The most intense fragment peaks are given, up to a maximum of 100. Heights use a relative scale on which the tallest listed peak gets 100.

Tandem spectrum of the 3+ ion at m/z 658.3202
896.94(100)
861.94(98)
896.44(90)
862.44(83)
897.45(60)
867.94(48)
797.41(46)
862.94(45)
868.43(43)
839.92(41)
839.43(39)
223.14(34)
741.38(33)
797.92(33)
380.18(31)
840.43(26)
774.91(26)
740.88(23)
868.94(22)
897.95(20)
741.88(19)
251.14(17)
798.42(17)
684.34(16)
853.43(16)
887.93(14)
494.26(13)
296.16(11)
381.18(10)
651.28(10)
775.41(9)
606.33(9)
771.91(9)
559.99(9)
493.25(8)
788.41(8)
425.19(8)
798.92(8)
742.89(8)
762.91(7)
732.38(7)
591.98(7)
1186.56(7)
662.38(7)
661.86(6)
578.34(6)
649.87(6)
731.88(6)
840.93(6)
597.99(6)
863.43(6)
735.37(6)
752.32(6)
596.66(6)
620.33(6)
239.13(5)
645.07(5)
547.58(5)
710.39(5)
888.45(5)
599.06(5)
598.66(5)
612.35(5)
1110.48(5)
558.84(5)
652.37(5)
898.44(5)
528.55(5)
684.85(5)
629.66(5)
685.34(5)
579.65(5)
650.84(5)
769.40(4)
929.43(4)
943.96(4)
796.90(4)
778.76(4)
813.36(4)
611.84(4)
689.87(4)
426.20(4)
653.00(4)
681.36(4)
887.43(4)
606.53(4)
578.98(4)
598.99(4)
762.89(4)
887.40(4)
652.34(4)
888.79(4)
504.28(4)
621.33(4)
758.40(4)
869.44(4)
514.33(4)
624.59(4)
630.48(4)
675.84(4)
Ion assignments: 861.94 y15^2; 896.44 b16^2; 867.94 b15^2; 797.41 y14^2; 839.43 b14^2; 223.14 a2; 380.18 b3; 774.91 b13^2; 740.88 y13^2; 251.14 b2; 684.34 y12^2; 887.93 b16-NH3^2 or b16-H2O^2; 494.26 y13^3; 296.16 y3; 381.18 b3 iso1; 651.28 y6; 606.33 b5; 559.99 b14^3; 493.25 b4; 788.41 y14-H2O^2; 425.19 y4; 661.86 b11^2; 735.37 b6; 752.32 y7; 239.13 y2; 710.39 b12^2; 1110.48 y10; 652.34 y6 iso1
Proposed sequence: SYEIIEKTTRTPEEGGY (confident, 99%)
Mods: none | Chemical formula: C86H133N21O32 | Mass error: -1.9 ppm | Backbone bonds with an ion: 13 of 16 | Protein: Microtubule-associated protein 1B (MAP1B, P46821) | Order not shown by the fragments: S1-Y2, T8-R10

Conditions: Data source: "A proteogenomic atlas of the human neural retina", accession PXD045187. Taxon: Homo sapiens. The sample: material: neural retina; clinical group: healthy (no visual impairment). The digest was prepared with chymotrypsin. Source instrument: timsTOF Pro 2. Fragment m/z values are accurate only to about 0.5.